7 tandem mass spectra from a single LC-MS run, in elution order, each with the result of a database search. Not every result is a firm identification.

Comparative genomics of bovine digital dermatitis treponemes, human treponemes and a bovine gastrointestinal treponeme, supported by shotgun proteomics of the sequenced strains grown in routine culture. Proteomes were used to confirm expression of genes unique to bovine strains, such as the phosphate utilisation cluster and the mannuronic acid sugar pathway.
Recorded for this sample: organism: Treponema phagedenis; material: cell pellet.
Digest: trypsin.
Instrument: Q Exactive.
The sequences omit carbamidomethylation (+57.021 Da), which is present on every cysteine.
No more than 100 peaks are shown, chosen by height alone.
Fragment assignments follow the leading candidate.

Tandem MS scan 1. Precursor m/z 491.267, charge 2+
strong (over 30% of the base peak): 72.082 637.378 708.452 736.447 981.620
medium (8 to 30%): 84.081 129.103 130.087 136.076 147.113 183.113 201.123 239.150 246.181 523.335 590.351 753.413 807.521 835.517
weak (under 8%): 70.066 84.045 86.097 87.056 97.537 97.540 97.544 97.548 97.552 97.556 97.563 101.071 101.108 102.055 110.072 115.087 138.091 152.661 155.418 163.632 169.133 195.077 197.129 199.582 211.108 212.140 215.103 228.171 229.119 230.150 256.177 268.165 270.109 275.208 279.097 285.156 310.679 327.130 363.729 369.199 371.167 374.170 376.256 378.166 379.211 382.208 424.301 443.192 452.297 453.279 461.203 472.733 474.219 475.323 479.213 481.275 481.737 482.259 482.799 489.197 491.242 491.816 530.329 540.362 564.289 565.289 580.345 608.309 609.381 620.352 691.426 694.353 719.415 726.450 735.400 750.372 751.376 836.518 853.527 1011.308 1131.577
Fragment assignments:
84.081	imm(K-NH3)
86.097	imm(L/I)
101.108	imm(K)
129.103	y1-H2O
130.087	y1-NH3
136.076	imm(Y)
147.113	y1
201.123	a2
211.108	b2-H2O
229.119	b2
275.208	y2
374.170	b3-H2O
461.203	b4-H2O
479.213	b4
482.259	precursor-H2O 2+
590.351	y5
735.400	y6-H2O
753.413	y6
Peptide: DLYSDLKK (confidence 75%)
Probable co-eluting peptide: VRPVANVVK (2+, m/z 491.31): y2 246.181, b2 256.177, b4 452.297, b5 523.335, y5 530.329, b6 637.378, y7 726.450, b7 736.447, b8 835.517

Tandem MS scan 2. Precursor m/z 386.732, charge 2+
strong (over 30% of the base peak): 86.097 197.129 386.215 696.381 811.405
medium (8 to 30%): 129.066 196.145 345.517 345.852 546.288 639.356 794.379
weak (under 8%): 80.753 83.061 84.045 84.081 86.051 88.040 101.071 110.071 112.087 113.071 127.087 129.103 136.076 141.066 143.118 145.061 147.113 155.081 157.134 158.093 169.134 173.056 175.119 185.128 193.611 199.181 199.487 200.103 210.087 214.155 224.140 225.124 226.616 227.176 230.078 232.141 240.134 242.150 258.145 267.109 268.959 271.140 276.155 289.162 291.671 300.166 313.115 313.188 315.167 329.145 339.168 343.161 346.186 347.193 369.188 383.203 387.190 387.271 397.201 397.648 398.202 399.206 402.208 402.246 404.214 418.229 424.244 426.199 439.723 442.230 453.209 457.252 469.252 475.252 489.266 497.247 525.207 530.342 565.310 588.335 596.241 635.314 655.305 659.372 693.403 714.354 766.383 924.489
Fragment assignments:
84.045	imm(E-H2O)
84.081	imm(K-NH3)
86.097	imm(L/I)
129.103	y1-H2O
147.113	y1
199.181	a2
227.176	b2
258.145	y2-H2O
276.155	y2
418.229	y4
489.266	y5
546.288	y6
659.372	y7
Peptide: ILGAAAEK (confidence 75%)

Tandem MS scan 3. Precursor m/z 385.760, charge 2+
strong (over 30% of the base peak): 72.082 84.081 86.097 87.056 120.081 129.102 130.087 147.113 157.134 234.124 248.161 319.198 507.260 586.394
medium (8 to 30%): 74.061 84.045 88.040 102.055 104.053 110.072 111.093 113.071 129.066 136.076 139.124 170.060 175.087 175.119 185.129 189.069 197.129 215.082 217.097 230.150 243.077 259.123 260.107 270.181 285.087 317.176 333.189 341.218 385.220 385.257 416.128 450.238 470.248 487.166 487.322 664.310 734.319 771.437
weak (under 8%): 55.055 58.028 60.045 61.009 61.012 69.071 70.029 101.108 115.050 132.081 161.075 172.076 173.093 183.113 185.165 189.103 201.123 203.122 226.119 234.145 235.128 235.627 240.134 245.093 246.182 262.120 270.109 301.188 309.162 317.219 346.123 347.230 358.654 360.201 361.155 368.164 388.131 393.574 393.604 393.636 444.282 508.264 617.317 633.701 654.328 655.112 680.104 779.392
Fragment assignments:
60.045	imm(S)
72.082	imm(V)
84.081	imm(K-NH3)
86.097	imm(L/I)
101.108	a1
129.102	y1-H2O
130.087	y1-NH3
147.113	y1
234.145	y2
347.230	y3
444.282	y4
Peptide: KVVPLSK (confidence 25%)

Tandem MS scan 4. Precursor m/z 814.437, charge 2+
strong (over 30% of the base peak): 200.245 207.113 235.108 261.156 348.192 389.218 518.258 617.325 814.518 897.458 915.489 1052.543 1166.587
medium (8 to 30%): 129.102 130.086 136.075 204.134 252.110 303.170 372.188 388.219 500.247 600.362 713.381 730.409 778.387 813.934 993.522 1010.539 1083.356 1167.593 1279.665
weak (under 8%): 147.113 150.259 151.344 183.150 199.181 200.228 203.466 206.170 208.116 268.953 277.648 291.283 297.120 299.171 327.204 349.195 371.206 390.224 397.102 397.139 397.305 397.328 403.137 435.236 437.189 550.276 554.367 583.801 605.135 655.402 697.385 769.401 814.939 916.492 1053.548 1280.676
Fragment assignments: nothing assigned
Peptide: no peptide assigned
Several fragments fit a peptide of similar m/z: AYIINHGQIVEQGGK (2+, m/z 813.93): y1 147.113, y2 204.134, b2 235.108, y3 261.156, b3 348.192, y5 518.258, y6 617.325, y7 730.409, b7 769.401, b8 897.458, y9 915.489, b9 1010.539, y10 1052.543, y11 1166.587

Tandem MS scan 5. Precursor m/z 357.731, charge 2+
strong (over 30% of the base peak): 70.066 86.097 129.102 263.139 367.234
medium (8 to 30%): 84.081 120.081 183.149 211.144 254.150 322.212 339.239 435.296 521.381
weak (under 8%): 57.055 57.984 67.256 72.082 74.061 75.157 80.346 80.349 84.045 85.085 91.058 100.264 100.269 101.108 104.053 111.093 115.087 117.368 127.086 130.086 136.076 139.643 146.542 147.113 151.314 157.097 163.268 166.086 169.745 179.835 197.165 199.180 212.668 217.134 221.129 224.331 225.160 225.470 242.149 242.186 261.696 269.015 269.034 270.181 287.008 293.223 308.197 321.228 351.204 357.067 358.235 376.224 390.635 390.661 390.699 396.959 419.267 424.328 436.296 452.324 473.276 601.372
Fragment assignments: nothing assigned
Peptide: no reliable match

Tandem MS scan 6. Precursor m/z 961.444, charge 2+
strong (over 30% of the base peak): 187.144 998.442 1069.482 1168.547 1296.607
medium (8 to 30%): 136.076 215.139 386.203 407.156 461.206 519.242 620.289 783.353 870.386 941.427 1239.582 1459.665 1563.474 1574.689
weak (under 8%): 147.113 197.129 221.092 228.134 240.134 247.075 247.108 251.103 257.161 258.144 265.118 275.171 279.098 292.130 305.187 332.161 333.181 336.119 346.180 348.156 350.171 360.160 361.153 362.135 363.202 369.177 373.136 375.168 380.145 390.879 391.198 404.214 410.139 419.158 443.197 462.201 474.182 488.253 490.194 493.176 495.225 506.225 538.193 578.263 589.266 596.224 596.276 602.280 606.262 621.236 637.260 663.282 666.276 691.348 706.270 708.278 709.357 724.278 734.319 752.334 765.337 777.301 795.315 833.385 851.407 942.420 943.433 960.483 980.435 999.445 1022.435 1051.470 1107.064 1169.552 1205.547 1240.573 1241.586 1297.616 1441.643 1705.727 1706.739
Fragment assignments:
147.113	y1
257.161	y2-H2O
258.144	y2-NH3
275.171	y2
386.203	y3-H2O
404.214	y3
519.242	y4
Peptide: [-17.0265]-QQGCFCIVIKDADEQK (confidence 50%)

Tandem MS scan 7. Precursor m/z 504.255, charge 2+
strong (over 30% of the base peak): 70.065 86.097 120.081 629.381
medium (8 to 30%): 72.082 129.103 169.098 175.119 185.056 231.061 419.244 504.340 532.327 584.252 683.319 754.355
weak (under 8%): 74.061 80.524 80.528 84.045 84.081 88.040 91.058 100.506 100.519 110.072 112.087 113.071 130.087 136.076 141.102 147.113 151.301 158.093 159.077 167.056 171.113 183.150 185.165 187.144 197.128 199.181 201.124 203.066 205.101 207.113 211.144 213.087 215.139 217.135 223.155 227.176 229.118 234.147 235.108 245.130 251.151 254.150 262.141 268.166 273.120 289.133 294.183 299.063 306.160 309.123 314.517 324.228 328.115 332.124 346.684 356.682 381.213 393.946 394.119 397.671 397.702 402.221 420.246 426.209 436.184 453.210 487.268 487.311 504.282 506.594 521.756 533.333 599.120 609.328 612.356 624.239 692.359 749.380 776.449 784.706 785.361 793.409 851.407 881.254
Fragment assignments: nothing assigned
Peptide: no reliable match